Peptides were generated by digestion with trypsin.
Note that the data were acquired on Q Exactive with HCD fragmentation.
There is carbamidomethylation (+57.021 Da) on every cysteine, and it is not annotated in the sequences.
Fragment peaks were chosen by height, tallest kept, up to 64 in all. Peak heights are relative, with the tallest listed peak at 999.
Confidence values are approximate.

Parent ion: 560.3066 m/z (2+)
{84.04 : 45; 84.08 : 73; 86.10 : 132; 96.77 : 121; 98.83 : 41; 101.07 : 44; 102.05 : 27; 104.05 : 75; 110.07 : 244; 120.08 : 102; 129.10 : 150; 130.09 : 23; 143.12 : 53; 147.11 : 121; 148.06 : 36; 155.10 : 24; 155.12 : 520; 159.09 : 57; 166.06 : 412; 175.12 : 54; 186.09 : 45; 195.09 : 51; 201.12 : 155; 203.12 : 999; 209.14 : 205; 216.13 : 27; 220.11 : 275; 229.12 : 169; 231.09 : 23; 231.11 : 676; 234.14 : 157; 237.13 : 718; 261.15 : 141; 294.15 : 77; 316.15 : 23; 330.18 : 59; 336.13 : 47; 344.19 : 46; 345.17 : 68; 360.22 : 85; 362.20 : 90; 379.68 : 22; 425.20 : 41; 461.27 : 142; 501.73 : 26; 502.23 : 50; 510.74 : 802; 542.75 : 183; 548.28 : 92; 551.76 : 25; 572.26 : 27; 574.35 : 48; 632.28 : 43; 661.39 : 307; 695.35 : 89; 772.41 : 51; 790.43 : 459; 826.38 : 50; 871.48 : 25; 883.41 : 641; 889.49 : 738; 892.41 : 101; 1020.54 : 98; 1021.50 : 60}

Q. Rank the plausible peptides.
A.
  VMVESITVGGK | near certain

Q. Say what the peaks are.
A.
84.04	immonium E-18
84.08	immonium K-17
86.10	immonium L/I
102.05	immonium E
104.05	immonium M
129.10	y1-18
130.09	y1-17
147.11	y1
203.12	a2
231.11	b2
261.15	y3
316.15	internal-VES
330.18	b3
360.22	y4
461.27	y5
574.35	y6
661.39	y7
772.41	y8-18
790.43	y8
871.48	y9-18
889.49	y9
1020.54	y10
Probably mixed in: VHGMFWQSK (2+), giving y2 234.14, b2 237.13, b3 294.15, y3 362.20, b4 425.20, y4 548.28, b5 572.26, y5 695.35, y7 883.41